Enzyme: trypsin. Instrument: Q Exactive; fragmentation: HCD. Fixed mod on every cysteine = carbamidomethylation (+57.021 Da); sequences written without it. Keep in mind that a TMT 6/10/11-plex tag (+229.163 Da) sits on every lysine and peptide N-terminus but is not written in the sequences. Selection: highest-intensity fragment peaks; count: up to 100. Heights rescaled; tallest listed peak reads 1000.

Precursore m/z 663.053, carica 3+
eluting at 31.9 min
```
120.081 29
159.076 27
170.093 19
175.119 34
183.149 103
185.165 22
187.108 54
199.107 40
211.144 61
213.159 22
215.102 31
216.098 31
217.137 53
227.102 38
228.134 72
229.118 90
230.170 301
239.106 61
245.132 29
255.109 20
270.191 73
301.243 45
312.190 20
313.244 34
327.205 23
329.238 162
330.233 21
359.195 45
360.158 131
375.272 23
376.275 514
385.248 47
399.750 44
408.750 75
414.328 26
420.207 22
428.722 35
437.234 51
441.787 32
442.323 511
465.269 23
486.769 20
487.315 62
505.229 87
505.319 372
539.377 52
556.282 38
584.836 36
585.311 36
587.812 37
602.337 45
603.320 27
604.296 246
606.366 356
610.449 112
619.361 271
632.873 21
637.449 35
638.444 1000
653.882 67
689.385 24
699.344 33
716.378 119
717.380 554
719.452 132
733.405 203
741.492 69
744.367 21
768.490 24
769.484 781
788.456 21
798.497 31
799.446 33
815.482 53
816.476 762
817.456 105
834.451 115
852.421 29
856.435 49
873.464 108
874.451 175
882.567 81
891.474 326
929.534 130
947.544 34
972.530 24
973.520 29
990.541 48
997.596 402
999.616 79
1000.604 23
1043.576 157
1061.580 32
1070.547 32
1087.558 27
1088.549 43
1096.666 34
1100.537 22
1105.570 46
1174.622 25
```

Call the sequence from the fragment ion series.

The precursor ion (m/z 663.053, charge 3+) has a neutral mass of 1986.137 Da.

y ladder, starting at 19.018 for water plus a proton, read from the C-terminus:
y1 376.275: +357.257 = K(+229.16)
y2 505.319: +129.044 = E
y3 619.361: +114.042 = N
y4 733.405: +114.044 = N
y5 834.451: +101.046 = T
y6 891.474: +57.023 = G
y7 990.541: +99.067 = V
y8 1105.570: +115.029 = D
Gap between the last y ion and the whole peptide (MH+): 881.57 = an unresolved gap

b ladder, starting at 1.007 for a proton, read from the N-terminus:
b1 329.238: +328.231 = V with the terminal +229.16
b2 442.323: +113.085 = L/I
b3 539.377: +97.054 = P
b4 638.444: +99.067 = V
b5 769.484: +131.040 = M
b6 882.567: +113.083 = L/I
b7 997.596: +115.029 = D
b8 1096.666: +99.070 = V

The matched peptide is VLPVMIDVGTNNEK, calculated mass 1986.123 Da. Telling L from I takes more than these masses.

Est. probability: 90%
Peak identities:
- GT internal, 159.076
- LP-CO internal, 183.149
- DV-CO internal, 187.108
- LP internal, 211.144
- DV internal, 215.102
- TN internal, 216.098
- MI-CO internal, 217.137
- ID internal, 229.118
- whole tag, 230.170
- MI internal, 245.132
- a1+, 301.243
- b1+, 329.238
- MID internal, 360.158
- y1+, 376.275
- a2+, 414.328
- y6-H2O++, 437.234
- b2+, 442.323
- y7-H2O++, 486.769
- y2+, 505.319
- b3+, 539.377
- PVMID internal, 556.282
- y3-NH3+, 602.337
- a4+, 610.449
- y3+, 619.361
- b4+, 638.444
- y4-NH3+, 716.378
- y4+, 733.405
- a5+, 741.492
- b5+, 769.484
- y5+, 834.451
- y6-H2O+, 873.464
- y6-NH3+, 874.451
- b6+, 882.567
- y6+, 891.474
- y7-H2O+, 972.530
- y7-NH3+, 973.520
- y7+, 990.541
- b7+, 997.596
- y8-H2O+, 1087.558
- y8-NH3+, 1088.549
- b8+, 1096.666
- y8+, 1105.570